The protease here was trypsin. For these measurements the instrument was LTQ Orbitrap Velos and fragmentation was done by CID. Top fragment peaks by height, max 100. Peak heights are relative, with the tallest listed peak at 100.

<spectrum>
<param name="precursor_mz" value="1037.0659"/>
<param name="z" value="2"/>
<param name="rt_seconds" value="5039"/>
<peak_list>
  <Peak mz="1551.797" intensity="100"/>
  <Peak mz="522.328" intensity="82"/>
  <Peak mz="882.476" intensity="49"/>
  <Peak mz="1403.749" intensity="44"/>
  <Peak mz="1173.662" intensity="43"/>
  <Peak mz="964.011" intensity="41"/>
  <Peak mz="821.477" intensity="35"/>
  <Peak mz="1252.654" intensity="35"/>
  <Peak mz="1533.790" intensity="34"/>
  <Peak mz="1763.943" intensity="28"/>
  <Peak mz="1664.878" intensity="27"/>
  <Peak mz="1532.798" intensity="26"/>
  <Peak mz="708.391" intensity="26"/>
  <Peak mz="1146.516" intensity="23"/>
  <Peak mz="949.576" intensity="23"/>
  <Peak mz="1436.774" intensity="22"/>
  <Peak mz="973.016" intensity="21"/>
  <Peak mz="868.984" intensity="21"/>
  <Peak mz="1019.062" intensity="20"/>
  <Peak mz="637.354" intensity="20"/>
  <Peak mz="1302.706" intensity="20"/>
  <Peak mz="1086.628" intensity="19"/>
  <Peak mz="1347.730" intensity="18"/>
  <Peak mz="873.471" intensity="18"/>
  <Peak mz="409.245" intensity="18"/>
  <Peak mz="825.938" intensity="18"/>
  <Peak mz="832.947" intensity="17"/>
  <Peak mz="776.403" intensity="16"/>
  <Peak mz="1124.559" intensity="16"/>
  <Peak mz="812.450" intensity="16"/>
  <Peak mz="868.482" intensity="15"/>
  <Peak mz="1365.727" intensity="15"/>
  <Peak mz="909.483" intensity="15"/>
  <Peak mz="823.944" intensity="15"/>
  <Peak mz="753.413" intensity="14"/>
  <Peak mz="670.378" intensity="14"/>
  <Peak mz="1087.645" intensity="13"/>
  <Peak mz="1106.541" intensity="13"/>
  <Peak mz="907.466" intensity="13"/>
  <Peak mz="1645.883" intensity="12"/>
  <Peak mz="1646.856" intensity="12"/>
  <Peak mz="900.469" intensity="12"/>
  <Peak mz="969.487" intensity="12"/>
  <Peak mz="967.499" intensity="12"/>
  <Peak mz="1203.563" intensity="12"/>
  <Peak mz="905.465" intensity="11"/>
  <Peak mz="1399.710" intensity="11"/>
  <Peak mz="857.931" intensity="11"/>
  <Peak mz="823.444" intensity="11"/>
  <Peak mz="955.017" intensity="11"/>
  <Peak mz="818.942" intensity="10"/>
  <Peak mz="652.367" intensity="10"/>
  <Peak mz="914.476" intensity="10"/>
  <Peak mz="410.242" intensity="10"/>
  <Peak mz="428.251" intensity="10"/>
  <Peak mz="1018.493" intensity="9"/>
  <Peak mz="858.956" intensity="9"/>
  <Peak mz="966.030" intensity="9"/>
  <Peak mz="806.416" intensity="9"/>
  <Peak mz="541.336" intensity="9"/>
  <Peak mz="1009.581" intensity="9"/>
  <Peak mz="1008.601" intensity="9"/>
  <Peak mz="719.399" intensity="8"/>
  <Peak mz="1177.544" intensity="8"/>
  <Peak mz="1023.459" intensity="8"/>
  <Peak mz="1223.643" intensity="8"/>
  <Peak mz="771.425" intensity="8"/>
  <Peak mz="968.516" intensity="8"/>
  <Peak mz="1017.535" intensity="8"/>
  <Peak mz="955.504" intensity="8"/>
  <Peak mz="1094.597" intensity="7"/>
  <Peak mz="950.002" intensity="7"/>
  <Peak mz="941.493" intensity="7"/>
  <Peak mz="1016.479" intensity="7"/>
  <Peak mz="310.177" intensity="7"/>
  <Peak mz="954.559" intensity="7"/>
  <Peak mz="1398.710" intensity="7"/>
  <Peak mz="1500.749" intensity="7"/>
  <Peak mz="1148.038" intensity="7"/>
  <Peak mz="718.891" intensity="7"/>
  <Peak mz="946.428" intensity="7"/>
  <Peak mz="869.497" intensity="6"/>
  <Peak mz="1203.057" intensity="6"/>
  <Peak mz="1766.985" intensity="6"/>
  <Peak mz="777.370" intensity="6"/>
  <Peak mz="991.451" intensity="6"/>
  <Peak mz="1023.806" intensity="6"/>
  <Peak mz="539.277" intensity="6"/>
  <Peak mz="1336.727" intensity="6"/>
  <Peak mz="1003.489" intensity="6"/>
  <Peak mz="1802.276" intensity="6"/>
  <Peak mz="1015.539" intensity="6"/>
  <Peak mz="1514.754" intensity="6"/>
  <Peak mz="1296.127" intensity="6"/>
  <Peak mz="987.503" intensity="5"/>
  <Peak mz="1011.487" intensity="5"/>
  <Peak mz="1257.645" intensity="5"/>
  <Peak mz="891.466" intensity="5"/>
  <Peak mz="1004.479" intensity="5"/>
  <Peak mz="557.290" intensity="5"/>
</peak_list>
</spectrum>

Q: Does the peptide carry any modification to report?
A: Yes (deamidation on Q7).

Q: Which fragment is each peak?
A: y2 = 310.177 | y3 = 409.245 | y4 = 522.328 | y5 = 637.354 | y6 = 708.391 | y7 = 821.477 | y8 = 949.576 | y9 = 1086.628 | y10 = 1173.662 | y11 = 1302.706 | y12 = 1403.749 | y13 = 1532.798 | y14 = 1645.883 | y14^2 = 823.444 | y15^2 = 858.956 | y16^2 = 909.483 | y17^2 = 966.030 | b5 = 428.251 | b6 = 541.336 | b7 = 670.378 | b8 = 771.425 | b9 = 900.469 | b10 = 987.503 | b11 = 1124.559 | b12 = 1252.654 | b13 = 1365.727 | b14 = 1436.774 | b14^2 = 718.891 | b15 = 1551.797 | b15^2 = 776.403 | b16 = 1664.878 | b16^2 = 832.947 | b17 = 1763.943 | b17^2 = 882.476 | b18^2 = 964.011 | b5-H2O = 410.242 | b7-H2O = 652.367 | b8-H2O = 753.413 | b10-H2O = 969.487 | b11-H2O = 1106.541 | b13-H2O = 1347.730 | b15-H2O = 1533.790 | b16-H2O = 1646.856 | b16-H2O^2 = 823.944 | b17-H2O^2 = 873.471 | b18-H2O^2 = 955.017 | b18-NH3^2 = 955.504 | b14^2 M+1 = 719.399

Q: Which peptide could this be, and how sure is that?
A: AALTALQ[+0.9840]TESHKLADIVYK - near certain

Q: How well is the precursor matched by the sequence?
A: Expected m/z 1037.0650; deviation +0.9 ppm.